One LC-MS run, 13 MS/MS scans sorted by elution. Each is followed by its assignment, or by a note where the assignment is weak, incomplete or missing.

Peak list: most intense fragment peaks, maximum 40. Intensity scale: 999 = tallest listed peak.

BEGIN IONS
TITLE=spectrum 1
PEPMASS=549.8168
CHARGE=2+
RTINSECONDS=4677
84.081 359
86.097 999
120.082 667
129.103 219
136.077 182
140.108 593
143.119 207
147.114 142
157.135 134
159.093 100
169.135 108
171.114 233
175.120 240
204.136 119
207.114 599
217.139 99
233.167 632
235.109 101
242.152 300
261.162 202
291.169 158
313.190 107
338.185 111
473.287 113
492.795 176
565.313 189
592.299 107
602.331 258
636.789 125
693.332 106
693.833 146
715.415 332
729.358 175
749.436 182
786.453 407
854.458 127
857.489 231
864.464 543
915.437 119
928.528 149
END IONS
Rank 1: GLAAALENK[+56.0262]R (90%)
Precursor mass error: -0.2 ppm
Taxon: Homo sapiens
Assigned peaks: 86.097 -> imm L/I | 143.119 -> a2+ | 171.114 -> b2+ | 175.120 -> y1+ | 242.152 -> b3+ | 313.190 -> b4+ | 473.287 -> y3+ | 602.331 -> y4+ | 715.415 -> y5+ | 786.453 -> y6+ | 857.489 -> y7+ | 928.528 -> y8+

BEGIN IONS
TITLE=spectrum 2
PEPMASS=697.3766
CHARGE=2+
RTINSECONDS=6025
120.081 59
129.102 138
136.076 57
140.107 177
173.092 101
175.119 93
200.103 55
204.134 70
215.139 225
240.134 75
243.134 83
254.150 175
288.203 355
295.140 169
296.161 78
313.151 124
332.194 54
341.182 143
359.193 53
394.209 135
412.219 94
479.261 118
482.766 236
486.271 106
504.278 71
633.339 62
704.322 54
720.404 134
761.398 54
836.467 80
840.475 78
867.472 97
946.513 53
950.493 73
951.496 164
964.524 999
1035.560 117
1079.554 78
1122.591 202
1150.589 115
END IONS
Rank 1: ATVSAPFGK[+56.0262]FQGK (90%)
Precursor mass error: -1.1 ppm
Taxon: Homo sapiens
Assigned peaks: 120.081 -> imm F | 129.102 -> y1-H2O+ | 173.092 -> b2+ | 204.134 -> y2+ | 254.150 -> b3-H2O+ | 332.194 -> y3+ | 341.182 -> b4-H2O+ | 359.193 -> b4+ | 412.219 -> b5-H2O+ | 479.261 -> y4+ | 482.766 -> y8++ | 486.271 -> internal PFGK[+56.0262] | 633.339 -> internal PFGK[+56.0262]F | 720.404 -> y6+ | 761.398 -> internal PFGK[+56.0262]FQ | 867.472 -> y7+ | 964.524 -> y8+ | 1035.560 -> y9+ | 1122.591 -> y10+

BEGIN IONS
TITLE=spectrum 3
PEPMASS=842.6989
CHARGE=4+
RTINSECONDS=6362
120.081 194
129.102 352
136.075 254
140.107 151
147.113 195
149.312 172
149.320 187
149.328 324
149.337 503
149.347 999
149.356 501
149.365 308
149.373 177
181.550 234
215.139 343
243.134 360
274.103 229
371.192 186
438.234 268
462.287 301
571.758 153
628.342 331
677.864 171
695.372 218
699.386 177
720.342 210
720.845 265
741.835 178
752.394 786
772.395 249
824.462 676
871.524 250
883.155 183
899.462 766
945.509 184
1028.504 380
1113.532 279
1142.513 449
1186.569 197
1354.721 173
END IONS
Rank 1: LEQYTSAIEGTKSAKPTK[+56.0262]PAASDLPVPAEGVR (15%); alternatively LEQYTSAIEGTK[+56.0262]SAKPTKPAASDLPVPAEGVR (10%); alternatively LEQYTSAIEGTKSAK[+56.0262]PTKPAASDLPVPAEGVR (5%)
The doubt is over which residue is modified.
Assigned peaks (top candidate): 136.075 -> imm Y | 215.139 -> a2+ | 243.134 -> b2+ | 371.192 -> b3+ | 628.342 -> y6+ | 824.462 -> y8+ | 945.509 -> y28+++

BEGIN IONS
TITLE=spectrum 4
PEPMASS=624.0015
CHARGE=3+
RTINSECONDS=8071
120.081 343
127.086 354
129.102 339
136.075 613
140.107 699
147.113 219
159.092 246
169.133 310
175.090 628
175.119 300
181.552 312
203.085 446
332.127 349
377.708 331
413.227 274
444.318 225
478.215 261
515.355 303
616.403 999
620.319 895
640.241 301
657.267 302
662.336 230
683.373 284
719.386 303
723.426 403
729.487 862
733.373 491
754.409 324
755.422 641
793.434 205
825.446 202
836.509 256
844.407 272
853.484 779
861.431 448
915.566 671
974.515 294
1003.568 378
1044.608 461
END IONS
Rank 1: VDK[+56.0262]AAAAAAALQAK[+56.0262]SDEK (80%)
Assigned peaks: 129.102 -> y1-H2O+ | 147.113 -> y1+ | 377.708 -> b8++ | 413.227 -> b9++ | 478.215 -> y4+ | 662.336 -> y5+ | 683.373 -> b7+ | 733.373 -> y6+ | 754.409 -> b8+ | 825.446 -> b9+ | 844.407 -> y7-NH3+ | 861.431 -> y7+ | 974.515 -> y8+

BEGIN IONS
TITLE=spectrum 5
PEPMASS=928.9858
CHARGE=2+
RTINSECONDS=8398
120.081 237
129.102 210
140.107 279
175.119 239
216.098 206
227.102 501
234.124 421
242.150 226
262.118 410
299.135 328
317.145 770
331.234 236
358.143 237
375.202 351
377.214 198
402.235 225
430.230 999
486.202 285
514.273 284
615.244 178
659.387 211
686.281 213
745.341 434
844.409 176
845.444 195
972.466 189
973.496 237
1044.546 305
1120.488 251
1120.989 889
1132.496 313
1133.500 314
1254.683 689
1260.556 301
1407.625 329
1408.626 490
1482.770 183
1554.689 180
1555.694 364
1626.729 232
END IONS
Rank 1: NFINNPLAQADWAAK[+56.0262]K (85%); alternatively NFINNPLAQADWAAKK[+56.0262] (5%)
The doubt is over which residue is modified.
Precursor mass error: -0.6 ppm
Taxon: Homo sapiens
Assigned peaks (top candidate): 120.081 -> imm F | 129.102 -> y1-H2O+ | 234.124 -> a2+ | 262.118 -> b2+ | 331.234 -> y2+ | 375.202 -> b3+ | 659.387 -> y5+ | 845.444 -> y7+ | 1044.546 -> y9+ | 1254.683 -> y11+ | 1482.770 -> y13+

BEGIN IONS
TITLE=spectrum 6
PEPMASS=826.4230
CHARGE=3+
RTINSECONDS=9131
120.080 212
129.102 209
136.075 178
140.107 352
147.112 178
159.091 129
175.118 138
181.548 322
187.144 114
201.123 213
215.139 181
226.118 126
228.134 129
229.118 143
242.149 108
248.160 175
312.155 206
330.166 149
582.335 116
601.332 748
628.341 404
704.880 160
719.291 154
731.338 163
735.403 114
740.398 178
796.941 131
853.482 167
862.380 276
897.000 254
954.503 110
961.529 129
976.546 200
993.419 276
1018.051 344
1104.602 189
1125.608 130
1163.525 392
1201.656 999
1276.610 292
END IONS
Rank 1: KDC[+57.0215]EVVMMIGLPGAGK[+56.0262]TTWVTK (40%)
Assigned peaks: 129.102 -> y1-H2O+ | 147.112 -> y1+ | 159.091 -> imm W | 201.123 -> internal VT | 226.118 -> b2-H2O+ | 229.118 -> internal EV | 242.149 -> internal GK[+56.0262] | 248.160 -> y2+ | 601.332 -> y11++ | 731.338 -> b6+ | 735.403 -> y6+ | 862.380 -> b7+ | 976.546 -> y8+ | 993.419 -> b8+ | 1104.602 -> y10+ | 1163.525 -> b10+ | 1201.656 -> y11+ | 1276.610 -> b11+

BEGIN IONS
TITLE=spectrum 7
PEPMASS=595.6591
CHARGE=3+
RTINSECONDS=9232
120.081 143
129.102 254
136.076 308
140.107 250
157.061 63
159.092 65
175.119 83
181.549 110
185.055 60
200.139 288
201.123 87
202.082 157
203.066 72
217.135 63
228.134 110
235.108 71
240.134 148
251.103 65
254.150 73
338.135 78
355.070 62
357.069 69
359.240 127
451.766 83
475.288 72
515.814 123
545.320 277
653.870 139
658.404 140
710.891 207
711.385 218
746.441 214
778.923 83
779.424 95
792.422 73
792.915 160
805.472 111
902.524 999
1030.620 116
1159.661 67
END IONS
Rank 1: NLSTVMDEIHTVLK[+56.0262]K picked at isotope +1 (30%)
Assigned peaks: 129.102 -> y1-H2O+ | 200.139 -> a2+ | 228.134 -> b2+ | 778.923 -> y13++ | 779.424 -> y13++ isotope

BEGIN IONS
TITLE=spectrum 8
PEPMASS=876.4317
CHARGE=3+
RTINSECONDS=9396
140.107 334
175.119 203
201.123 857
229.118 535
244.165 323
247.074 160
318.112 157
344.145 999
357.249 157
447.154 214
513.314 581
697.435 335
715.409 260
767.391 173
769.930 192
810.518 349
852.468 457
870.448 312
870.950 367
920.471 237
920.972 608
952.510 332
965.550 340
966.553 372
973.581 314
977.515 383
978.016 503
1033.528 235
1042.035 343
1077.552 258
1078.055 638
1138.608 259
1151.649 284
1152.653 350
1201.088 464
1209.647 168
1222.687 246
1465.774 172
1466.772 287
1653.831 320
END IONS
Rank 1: VEDMAELTC[+57.0215]LNEASVLHNLK[+56.0262]ER (35%)
Assigned peaks: 175.119 -> y1+ | 201.123 -> a2+ | 229.118 -> b2+ | 318.112 -> internal DMA | 344.145 -> b3+ | 447.154 -> internal EDMA | 715.409 -> y5+ | 852.468 -> y6+ | 920.471 -> y15++ | 965.550 -> y7+ | 966.553 -> y7+ isotope | 1151.649 -> y9+ | 1152.653 -> y9+ isotope | 1222.687 -> y10+ | 1465.774 -> y12+ | 1466.772 -> y12+ isotope

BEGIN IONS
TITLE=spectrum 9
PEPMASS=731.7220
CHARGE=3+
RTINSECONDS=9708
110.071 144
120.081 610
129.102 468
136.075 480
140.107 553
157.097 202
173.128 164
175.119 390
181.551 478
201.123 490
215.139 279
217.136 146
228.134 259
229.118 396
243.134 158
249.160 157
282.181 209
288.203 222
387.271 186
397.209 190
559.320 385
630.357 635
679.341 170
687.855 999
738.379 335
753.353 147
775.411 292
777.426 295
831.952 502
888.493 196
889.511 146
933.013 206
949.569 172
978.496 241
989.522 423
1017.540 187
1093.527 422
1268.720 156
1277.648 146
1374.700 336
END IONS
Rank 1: GVAYTLLTPK[+56.0262]DSNFAGDLVR (90%)
Precursor mass error: -1.6 ppm
Taxon: Homo sapiens
Assigned peaks: 120.081 -> imm F | 129.102 -> a2+ | 136.075 -> imm Y | 157.097 -> b2+ | 175.119 -> y1+ | 201.123 -> internal DL-CO | 215.139 -> internal TL | 228.134 -> b3+ | 229.118 -> internal DL | 282.181 -> internal PK[+56.0262] | 387.271 -> y3+ | 397.209 -> internal PK[+56.0262]D | 559.320 -> y5+ | 630.357 -> y6+ | 679.341 -> y12-NH3++ | 687.855 -> y12++ | 738.379 -> y13++ | 777.426 -> y7+ | 978.496 -> y9+ | 1093.527 -> y10+ | 1277.648 -> y11+ | 1374.700 -> y12+

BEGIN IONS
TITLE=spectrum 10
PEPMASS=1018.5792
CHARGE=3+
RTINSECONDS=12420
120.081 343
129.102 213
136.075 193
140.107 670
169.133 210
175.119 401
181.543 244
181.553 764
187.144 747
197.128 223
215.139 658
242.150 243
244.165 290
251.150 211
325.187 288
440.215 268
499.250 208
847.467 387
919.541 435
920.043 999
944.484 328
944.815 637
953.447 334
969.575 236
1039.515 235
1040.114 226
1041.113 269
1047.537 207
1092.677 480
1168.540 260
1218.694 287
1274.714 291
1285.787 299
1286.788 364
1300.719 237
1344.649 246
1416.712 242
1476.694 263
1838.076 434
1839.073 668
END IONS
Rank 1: TIIGSFNGALAAVPVQDLGSTVIK[+57.0215]EVLKR (20%); alternatively TIIGSFNGALAAVPVQDLGSTVIKEVLK[+57.0215]R (15%)
The doubt is over which residue is modified.
Assigned peaks (top candidate): 120.081 -> imm F | 175.119 -> y1+ | 187.144 -> a2+ | 197.128 -> b2-H2O+ | 215.139 -> b2+ | 242.150 -> internal GAL | 325.187 -> internal PVQ | 440.215 -> internal PVQD | 920.043 -> y16++ | 969.575 -> y17++ | 1286.788 -> y11+ | 1839.073 -> y16+

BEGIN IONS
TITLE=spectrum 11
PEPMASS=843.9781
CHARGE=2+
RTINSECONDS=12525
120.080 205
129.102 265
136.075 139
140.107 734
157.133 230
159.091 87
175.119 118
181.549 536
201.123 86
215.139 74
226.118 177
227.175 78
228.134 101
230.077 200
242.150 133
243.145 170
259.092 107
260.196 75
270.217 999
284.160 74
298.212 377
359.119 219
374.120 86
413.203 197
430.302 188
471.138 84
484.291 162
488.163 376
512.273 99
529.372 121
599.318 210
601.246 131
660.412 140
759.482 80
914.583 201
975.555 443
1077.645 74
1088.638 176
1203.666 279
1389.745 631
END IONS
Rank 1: K[+56.0262]LWDISEVMVGLLK (90%)
Precursor mass error: -0.6 ppm
Taxon: Homo sapiens
Assigned peaks: 129.102 -> y1-H2O+ | 157.133 -> a1+ | 159.091 -> imm W | 201.123 -> internal IS | 227.175 -> internal LL | 260.196 -> y2+ | 270.217 -> a2+ | 298.212 -> b2+ | 430.302 -> y4+ | 484.291 -> b3+ | 529.372 -> y5+ | 599.318 -> b4+ | 660.412 -> y6+ | 759.482 -> y7+ | 975.555 -> y9+ | 1088.638 -> y10+ | 1203.666 -> y11+ | 1389.745 -> y12+

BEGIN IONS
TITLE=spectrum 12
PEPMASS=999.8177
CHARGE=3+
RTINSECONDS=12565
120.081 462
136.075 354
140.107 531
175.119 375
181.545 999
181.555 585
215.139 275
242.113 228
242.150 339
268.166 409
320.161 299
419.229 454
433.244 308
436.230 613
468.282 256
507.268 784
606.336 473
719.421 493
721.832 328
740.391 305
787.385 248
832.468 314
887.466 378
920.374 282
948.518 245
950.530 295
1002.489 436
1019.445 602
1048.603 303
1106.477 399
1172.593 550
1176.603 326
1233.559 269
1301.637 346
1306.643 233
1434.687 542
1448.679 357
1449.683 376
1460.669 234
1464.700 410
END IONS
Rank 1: ITAFVPNDGC[+57.0215]LNFIEENDEVLVAGFGR picked at isotope +1 (50%); alternatively ITAFVPNDGC[+57.0215]LN[+0.9840]FIEENDEVLVAGFGR (15%); alternatively ITAFVPN[+0.9840]DGC[+57.0215]LNFIEENDEVLVAGFGR (15%)
Taxon: Homo sapiens
Assigned peaks (top candidate): 120.081 -> imm F | 175.119 -> y1+ | 215.139 -> b2+ | 268.166 -> b3-H2O+ | 320.161 -> internal TAF | 419.229 -> internal TAFV | 433.244 -> b4+ | 436.230 -> y4+ | 507.268 -> y5+ | 606.336 -> y6+ | 719.421 -> y7+ | 1176.603 -> y11+ | 1434.687 -> y13+ | 1449.683 -> b13+

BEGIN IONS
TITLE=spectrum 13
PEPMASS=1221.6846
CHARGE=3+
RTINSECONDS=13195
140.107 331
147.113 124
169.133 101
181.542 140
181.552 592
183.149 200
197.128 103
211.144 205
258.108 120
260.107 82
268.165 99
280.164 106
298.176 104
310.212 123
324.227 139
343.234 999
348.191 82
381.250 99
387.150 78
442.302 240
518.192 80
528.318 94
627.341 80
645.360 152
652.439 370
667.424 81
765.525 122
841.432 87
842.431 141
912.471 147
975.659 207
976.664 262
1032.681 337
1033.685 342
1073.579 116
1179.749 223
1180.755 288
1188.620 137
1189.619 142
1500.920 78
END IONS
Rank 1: YIAPTVLTDVDPK[+56.0262]TK[+56.0262]VMQEEIFGPILPIVPVK (40%)
Assigned peaks: 147.113 -> y1+ | 169.133 -> internal VP-CO | 183.149 -> internal PI-CO | 197.128 -> internal VP | 211.144 -> internal PI | 258.108 -> internal QE | 260.107 -> internal MQ | 268.165 -> internal GPI | 280.164 -> internal PTV-H2O | 298.176 -> internal PTV | 310.212 -> internal PIV | 324.227 -> internal PIL | 343.234 -> y3+ | 348.191 -> b3+ | 381.250 -> internal GPIL | 387.150 -> internal QEE | 442.302 -> y4+ | 518.192 -> internal MQEE | 645.360 -> b6+ | 652.439 -> y6+ | 765.525 -> y7+ | 975.659 -> y9+ | 1032.681 -> y10+ | 1033.685 -> y10+ isotope | 1073.579 -> b10+ | 1179.749 -> y11+ | 1180.755 -> y11+ isotope | 1188.620 -> b11+ | 1189.619 -> b11+ isotope

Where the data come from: Species in the dataset: Escherichia coli and Homo sapiens. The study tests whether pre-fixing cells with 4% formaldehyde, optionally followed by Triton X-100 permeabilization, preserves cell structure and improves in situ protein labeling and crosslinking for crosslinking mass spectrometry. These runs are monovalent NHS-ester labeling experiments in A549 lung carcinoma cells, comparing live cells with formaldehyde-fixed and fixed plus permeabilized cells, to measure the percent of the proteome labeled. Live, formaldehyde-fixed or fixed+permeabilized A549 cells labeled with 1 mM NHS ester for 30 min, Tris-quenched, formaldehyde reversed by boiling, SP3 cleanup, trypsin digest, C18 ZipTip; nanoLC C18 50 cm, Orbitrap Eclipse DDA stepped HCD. Sample details: strain: A549; material: cells; treatment: 4% formaldehyde fixation; dose: 1 mM labeling reagent; time: 30 min labeling; medium: Ham's F-12K with 10% FBS. Protein cleavage by trypsin. Mass spectrometer Orbitrap Eclipse, fragmentation HCD.